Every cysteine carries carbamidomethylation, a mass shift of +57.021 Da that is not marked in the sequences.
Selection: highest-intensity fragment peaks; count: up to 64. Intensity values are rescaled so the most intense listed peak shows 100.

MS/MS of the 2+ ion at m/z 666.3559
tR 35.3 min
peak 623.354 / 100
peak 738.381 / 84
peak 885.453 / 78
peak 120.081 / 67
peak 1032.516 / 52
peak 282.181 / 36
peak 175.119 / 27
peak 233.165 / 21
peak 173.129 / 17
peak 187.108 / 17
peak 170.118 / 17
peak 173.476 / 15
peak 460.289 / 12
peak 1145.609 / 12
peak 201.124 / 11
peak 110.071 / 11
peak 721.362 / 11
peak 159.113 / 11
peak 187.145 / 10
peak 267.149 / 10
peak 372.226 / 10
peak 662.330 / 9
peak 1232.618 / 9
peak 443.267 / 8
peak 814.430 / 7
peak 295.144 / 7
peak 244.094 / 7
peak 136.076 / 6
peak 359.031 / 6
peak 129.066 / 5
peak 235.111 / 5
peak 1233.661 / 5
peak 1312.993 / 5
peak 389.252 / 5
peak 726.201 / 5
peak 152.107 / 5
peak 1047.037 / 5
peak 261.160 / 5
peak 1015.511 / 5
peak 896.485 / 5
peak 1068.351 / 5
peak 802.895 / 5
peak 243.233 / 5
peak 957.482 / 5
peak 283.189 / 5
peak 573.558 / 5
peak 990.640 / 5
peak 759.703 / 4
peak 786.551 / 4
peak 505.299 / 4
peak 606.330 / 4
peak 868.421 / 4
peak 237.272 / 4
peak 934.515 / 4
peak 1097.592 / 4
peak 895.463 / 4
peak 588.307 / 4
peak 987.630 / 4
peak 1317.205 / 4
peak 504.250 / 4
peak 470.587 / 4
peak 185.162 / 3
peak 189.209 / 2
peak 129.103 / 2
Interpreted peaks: y1 175.119, y2 389.252, y3 460.289, y4 623.354, y5 738.381, y6 885.453, y7 1032.516, y8 1145.609, b2 187.108, y2-NH3 372.226, y3-NH3 443.267, y4-NH3 606.330, y5-NH3 721.362, y6-NH3 868.421, b3-H2O 282.181, a2 159.113, SI-CO internal 173.129, SI internal 201.124, IF-CO internal 233.165, IF internal 261.160, FF-CO internal 267.149, FF internal 295.144, immonium F 120.081, immonium Y 136.076
Top candidate: VSIFFDYAK(hib)R - 0.90
Modifications: hydroxyisobutyrylation on K9
Calculated monoisotopic mass: 1330.6921 Da
Intensity explained: 73%
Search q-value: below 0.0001
Protein match: V-type proton ATPase subunit H (Atp6v1h, Q8BVE3)
Residues: 108-117
Species: Mus musculus
Order taken from the database: V1-S2

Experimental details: Material from Mus musculus was analysed. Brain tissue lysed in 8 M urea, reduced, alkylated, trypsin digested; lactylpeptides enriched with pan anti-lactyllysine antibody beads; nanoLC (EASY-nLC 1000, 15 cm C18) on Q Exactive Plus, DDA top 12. Proteins were proteolysed with trypsin. Mass spectrometer Q Exactive Plus, fragmentation HCD.